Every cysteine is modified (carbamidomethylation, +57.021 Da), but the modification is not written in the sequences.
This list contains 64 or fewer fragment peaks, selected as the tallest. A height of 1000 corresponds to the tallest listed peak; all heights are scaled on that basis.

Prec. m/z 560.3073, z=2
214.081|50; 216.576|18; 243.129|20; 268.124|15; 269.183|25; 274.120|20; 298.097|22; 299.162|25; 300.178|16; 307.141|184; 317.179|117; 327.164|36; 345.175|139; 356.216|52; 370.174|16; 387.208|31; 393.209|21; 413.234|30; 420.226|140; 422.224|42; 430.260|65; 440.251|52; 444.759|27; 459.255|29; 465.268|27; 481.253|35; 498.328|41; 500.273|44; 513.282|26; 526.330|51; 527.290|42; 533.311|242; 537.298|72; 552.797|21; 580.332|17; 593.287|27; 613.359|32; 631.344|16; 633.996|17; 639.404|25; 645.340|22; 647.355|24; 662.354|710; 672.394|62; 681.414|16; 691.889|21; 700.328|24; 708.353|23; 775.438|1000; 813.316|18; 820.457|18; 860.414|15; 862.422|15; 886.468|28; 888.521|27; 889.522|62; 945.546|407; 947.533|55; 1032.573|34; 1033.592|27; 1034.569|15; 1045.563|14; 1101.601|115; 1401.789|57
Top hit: SSGLLELICK
Estimated confidence: near certain
Mass error: -0.4 ppm | Bond coverage: 8 of 9 | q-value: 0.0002 | Protein's organism: Homo sapiens | Observed mass: 1118.600 Da | Order not shown by the fragments: C9-K10
Peak assignments: b3-H2O at 214.08, int IC at 274.12, y2 at 307.14, a4 at 317.18, b4-H2O at 327.16, b4 at 345.18, int LLE at 356.22, int LIC at 387.21, y3 at 420.23, b5-H2O at 440.25, y7²⁺ at 444.76, y4 at 533.31, y5 at 662.35, y6 at 775.44, y7 at 888.52, y8 at 945.55, y9 at 1032.57

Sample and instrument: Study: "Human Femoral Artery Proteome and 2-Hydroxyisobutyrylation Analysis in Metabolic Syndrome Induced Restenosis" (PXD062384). The biological material was derived from Homo sapiens. Tissue ground in liquid nitrogen, lysed in Triton X-100 buffer with protease inhibitors, acetone precipitated, trypsin digested, reduced and alkylated, desalted on Strata X SPE; Khib peptide enrichment for the modification analysis; timsTOF Pro LC-MS/MS. Proteins were digested with trypsin. Which instrument? timsTOF Pro. Multiply charged fragments may be listed at their singly charged m/z, since the data were charge-deconvoluted.